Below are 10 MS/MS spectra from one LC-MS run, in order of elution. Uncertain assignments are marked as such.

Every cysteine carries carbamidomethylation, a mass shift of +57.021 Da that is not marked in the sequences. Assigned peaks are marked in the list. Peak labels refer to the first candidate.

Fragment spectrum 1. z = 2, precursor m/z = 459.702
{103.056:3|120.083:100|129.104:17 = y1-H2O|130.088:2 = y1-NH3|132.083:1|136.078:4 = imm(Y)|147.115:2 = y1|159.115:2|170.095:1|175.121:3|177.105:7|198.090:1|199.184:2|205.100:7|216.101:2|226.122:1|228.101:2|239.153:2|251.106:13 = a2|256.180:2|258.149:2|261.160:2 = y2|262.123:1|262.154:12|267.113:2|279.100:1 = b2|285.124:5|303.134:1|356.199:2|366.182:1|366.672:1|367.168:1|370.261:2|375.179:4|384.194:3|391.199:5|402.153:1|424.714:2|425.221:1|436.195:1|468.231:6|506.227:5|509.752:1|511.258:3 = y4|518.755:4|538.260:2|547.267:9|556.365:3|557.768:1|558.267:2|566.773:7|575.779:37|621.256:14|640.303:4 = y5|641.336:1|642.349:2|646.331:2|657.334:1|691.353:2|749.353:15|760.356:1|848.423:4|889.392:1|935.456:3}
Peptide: DYESYNK [high, 90%]

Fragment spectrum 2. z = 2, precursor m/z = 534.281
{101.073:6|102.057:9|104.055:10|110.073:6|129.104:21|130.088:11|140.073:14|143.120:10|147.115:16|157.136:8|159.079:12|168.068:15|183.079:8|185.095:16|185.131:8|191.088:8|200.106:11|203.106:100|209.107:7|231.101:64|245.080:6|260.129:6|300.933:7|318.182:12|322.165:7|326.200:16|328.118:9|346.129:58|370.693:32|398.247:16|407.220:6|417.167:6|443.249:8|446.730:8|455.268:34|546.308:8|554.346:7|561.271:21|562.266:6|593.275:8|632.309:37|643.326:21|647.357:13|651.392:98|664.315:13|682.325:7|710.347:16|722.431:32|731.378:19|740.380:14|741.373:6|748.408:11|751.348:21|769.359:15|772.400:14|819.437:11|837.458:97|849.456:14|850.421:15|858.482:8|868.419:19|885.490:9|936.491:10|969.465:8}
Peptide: no peptide assigned

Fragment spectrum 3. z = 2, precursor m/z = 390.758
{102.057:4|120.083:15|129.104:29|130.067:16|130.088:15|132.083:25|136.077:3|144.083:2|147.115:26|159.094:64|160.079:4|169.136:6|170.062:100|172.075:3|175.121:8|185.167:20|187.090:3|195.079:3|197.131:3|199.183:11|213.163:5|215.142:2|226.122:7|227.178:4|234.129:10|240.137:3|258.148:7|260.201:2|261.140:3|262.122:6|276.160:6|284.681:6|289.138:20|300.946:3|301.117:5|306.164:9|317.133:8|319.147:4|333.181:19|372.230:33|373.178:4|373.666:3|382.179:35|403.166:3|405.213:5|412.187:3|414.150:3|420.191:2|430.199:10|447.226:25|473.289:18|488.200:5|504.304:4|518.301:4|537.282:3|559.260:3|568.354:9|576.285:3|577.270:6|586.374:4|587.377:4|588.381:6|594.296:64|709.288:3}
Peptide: none found

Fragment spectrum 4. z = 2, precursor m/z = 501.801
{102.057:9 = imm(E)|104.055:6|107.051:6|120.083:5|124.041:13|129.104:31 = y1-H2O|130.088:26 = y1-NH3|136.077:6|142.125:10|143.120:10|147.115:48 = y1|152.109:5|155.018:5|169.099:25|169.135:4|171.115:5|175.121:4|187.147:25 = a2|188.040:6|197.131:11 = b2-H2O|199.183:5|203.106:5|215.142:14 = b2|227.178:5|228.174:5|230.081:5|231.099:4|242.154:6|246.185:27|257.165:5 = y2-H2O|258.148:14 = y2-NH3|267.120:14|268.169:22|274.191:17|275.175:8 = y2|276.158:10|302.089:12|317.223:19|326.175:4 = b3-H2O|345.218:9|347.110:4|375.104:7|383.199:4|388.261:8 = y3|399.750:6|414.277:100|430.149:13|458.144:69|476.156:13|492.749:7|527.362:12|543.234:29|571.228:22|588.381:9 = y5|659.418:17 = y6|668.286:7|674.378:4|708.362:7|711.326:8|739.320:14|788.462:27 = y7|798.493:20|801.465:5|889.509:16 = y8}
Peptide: LTEASLLQK [very high, 99%]

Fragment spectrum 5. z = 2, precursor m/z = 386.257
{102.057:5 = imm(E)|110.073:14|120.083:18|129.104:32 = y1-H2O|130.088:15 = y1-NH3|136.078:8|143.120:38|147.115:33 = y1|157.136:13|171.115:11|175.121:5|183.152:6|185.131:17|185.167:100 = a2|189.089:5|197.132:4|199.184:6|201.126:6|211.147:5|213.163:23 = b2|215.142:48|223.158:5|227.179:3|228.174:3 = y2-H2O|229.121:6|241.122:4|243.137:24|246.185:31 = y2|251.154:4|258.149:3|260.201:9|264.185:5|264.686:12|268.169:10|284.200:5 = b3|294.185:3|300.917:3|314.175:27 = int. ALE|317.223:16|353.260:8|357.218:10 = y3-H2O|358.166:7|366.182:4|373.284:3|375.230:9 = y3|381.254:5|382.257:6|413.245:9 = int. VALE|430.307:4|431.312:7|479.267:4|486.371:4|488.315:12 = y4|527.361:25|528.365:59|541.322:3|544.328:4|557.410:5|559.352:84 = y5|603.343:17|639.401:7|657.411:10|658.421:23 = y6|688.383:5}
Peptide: LVALEVK [very high, 98%]

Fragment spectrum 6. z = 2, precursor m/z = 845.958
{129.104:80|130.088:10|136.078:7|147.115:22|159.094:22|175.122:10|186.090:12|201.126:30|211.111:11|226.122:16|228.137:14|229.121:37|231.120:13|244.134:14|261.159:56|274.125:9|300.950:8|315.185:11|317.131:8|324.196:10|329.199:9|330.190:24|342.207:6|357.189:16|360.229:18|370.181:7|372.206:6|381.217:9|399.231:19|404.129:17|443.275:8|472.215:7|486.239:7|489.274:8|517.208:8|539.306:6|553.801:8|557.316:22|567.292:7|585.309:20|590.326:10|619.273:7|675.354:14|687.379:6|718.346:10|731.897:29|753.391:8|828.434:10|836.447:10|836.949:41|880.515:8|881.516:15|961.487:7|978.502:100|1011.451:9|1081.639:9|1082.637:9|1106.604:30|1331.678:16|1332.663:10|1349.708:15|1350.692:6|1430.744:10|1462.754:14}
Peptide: unassigned

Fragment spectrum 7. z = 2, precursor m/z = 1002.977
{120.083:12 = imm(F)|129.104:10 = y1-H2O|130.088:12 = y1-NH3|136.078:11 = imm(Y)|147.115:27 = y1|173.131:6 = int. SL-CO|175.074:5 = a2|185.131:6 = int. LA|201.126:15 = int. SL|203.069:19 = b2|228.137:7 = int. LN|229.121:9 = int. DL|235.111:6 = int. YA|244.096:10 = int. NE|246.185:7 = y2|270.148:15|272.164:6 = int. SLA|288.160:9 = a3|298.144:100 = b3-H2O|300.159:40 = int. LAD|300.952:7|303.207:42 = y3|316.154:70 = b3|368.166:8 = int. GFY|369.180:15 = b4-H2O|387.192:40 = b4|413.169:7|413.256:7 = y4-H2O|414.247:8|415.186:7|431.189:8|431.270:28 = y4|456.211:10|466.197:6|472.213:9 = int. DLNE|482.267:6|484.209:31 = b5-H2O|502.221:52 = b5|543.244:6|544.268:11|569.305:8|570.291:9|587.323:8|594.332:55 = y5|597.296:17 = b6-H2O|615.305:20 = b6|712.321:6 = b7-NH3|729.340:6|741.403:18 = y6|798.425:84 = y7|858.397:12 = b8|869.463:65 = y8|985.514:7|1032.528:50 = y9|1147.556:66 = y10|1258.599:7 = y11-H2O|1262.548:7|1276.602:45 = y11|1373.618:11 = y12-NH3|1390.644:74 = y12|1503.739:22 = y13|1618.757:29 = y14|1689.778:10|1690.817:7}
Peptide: DSLADLNEDYAGFYQGVK [very high, 99%]

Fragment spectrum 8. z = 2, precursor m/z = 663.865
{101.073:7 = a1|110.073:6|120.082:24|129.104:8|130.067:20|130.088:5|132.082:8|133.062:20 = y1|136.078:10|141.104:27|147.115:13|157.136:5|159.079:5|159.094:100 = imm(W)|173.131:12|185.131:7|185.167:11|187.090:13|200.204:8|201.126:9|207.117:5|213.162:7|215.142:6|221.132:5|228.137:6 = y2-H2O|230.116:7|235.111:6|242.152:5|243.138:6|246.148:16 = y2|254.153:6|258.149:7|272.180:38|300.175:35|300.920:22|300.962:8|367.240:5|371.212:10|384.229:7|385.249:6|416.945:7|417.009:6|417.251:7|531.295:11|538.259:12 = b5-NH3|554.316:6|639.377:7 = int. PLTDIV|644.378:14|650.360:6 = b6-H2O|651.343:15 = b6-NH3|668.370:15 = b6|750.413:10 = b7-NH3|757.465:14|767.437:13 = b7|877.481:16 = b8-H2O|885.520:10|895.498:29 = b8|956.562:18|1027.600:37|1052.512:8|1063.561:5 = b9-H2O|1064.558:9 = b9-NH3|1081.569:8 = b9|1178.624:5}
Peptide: QPLTDIVQWIN [high, 90%]

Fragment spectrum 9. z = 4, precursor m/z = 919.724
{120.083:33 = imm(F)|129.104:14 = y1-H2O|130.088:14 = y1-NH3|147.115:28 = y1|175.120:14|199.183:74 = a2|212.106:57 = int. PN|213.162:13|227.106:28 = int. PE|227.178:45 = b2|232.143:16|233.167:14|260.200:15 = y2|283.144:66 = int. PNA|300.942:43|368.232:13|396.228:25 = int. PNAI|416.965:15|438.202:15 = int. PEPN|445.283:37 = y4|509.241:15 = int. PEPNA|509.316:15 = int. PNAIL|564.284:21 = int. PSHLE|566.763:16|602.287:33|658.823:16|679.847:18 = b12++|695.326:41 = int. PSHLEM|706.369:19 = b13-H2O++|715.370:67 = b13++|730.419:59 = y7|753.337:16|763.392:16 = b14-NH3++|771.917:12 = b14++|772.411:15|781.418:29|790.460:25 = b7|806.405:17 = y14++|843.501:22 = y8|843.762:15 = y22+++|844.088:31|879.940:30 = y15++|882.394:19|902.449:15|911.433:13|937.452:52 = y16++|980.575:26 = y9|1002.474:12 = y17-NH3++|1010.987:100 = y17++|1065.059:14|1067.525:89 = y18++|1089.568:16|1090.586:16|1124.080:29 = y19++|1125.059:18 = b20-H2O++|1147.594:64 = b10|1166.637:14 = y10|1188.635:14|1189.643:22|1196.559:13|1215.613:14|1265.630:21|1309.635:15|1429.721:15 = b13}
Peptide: LLPSHLEMPEPNAILFDFSDNEWHIGLDNAIK [very high, 99%]

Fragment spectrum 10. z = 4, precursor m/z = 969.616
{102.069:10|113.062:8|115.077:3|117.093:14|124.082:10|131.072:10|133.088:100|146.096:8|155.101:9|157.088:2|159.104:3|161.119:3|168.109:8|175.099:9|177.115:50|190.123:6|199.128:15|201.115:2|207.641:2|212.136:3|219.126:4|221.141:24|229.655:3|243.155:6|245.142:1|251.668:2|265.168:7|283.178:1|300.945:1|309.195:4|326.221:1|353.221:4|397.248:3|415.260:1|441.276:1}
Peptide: no reliable match

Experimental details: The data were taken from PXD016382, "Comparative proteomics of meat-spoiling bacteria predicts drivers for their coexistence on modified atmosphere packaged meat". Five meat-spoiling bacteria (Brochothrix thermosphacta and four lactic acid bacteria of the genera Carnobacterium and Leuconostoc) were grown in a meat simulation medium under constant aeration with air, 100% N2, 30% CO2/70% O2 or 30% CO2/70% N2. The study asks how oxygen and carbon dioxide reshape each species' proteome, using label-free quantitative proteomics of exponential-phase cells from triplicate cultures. The sample: material: bacterial cells; medium: meat simulation medium; time: exponential growth phase. Digested with trypsin. Fragment spectra were generated by HCD and measured on Q Exactive HF-X.